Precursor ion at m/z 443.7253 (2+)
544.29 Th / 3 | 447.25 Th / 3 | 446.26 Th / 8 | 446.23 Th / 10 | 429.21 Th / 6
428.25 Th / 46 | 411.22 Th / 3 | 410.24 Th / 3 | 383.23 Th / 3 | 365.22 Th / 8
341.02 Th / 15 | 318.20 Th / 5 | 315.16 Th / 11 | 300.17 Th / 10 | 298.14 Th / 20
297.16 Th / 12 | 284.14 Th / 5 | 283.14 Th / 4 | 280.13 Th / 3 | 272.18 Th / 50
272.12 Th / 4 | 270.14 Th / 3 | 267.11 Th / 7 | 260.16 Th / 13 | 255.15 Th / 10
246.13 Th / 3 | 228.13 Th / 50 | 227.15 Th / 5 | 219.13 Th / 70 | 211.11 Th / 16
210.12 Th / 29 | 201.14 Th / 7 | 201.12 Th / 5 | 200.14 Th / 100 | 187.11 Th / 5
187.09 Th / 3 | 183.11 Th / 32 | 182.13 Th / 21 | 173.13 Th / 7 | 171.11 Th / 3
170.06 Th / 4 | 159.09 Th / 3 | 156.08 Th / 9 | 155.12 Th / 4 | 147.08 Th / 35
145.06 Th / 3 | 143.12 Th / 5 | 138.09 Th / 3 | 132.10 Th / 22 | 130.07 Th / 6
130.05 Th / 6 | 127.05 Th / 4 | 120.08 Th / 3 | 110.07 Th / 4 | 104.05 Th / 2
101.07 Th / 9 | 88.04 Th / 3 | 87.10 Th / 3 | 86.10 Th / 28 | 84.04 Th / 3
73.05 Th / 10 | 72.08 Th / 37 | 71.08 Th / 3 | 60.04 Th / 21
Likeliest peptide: GDVAFIQH (0.35)
Fragment matches: 72.08 is imm V, 86.10 is imm L/I, 156.08 is y1, 101.07 is imm Q, 267.11 is y2-NH3, 284.14 is y2, 272.12 is b3, 110.07 is imm H, 120.08 is imm F, 544.29 is y4, 88.04 is imm D, 84.04 is imm Q-NH3, 145.06 is a2

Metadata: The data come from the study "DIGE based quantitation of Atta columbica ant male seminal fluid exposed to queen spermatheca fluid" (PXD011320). The sample was digested using trypsin. Note that the instrument was 6550 iFunnel Q-TOF LC/MS.